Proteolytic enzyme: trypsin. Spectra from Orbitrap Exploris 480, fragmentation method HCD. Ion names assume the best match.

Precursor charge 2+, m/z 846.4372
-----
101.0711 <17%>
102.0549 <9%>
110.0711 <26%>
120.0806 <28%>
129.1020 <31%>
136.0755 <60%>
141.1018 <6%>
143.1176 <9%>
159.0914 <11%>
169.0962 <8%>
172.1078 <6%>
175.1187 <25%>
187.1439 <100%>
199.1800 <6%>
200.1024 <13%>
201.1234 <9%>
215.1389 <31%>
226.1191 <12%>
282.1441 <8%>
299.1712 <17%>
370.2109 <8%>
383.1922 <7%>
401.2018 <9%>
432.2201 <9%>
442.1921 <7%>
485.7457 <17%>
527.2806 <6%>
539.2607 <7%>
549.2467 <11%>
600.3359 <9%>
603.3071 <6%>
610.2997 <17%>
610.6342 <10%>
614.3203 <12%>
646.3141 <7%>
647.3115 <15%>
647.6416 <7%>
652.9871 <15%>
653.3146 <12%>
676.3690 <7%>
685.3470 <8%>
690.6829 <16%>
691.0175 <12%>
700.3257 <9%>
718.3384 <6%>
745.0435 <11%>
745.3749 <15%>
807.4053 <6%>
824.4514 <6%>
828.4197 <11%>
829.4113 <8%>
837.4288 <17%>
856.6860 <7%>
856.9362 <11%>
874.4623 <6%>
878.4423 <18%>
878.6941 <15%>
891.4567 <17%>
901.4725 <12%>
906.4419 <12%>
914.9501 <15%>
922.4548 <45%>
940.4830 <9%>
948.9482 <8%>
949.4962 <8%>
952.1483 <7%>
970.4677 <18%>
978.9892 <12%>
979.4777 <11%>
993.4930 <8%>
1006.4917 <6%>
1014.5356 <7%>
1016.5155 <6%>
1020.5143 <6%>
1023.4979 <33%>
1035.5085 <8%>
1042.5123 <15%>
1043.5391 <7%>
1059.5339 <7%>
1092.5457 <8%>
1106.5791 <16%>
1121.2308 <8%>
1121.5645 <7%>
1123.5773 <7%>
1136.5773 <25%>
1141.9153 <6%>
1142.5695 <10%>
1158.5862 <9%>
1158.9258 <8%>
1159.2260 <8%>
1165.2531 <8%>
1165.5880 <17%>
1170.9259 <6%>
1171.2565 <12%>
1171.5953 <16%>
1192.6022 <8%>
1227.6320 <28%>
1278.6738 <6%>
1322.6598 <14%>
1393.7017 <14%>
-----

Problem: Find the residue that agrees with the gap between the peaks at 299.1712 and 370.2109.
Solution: Here the gap is 71.0397, a match for alanine (A) with its residue mass of 71.0371.

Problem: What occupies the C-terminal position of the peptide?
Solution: Lysine [K].

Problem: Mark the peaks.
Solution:
549.2467,y5
922.4548,y8
1023.4979,y9
1136.5773,y10
1322.6598,y11
1393.7017,y12
200.1024,b2
299.1712,b3
370.2109,b4
129.1020,y1-H2O
653.3146,y11-NH3++
282.1441,b3-NH3
539.2607,b5-NH3
101.0711,a1
172.1078,a2
837.4288,parent-H2O++
102.0549,immonium E
136.0755,immonium Y
159.0914,immonium W

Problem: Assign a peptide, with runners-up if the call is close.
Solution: QAVAWLTPYIEADSK, 98%

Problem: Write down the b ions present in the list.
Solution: b2, b3 and b4.